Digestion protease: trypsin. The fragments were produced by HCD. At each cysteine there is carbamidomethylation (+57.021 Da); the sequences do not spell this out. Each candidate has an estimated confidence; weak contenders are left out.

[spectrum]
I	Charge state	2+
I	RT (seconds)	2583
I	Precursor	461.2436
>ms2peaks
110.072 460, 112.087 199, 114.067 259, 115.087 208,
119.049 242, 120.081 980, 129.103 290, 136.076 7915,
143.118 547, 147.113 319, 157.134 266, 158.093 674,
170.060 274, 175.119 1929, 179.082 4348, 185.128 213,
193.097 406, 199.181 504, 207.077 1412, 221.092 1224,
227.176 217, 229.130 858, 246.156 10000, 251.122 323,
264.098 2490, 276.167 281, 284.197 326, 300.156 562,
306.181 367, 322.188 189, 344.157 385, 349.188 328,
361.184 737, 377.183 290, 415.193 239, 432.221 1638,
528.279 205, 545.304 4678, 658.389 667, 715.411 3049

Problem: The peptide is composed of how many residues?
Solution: Length: 8 residues.

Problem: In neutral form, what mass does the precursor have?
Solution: By the relation M = (m/z − 1.00728) × 2, M is 920.473 Da.

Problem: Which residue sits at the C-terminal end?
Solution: The residue is arginine (R).

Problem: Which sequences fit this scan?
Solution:
1. (carb)-YGILADAR 0.99

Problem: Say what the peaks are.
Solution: 175.12 y1 | 246.16 y2 | 361.18 y3 | 432.22 y4 | 545.30 y5 | 658.39 y6 | 715.41 y7 | 207.08 b1 | 264.10 b2 | 377.18 b3 | 158.09 y1-NH3 | 229.13 y2-NH3 | 344.16 y3-NH3 | 415.19 y4-NH3 | 528.28 y5-NH3 | 179.08 a1 | 349.19 a3 | 157.13 int. LA-CO | 185.13 int. LA | 199.18 int. IL-CO | 227.18 int. IL | 284.20 int. GIL | 300.16 int. LAD | 112.09 immonium R-NH3 | 136.08 immonium Y

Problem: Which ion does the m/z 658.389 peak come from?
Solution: The signal at m/z 658.389 is annotated y6: the last 6 residues (ILADAR), charge 1+.

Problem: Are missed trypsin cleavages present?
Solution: Missed sites: 0.

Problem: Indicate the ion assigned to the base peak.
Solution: Identity of m/z 246.156: y2 - the last 2 residues (AR), charge 1+.

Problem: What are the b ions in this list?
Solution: b1, b2 and b3.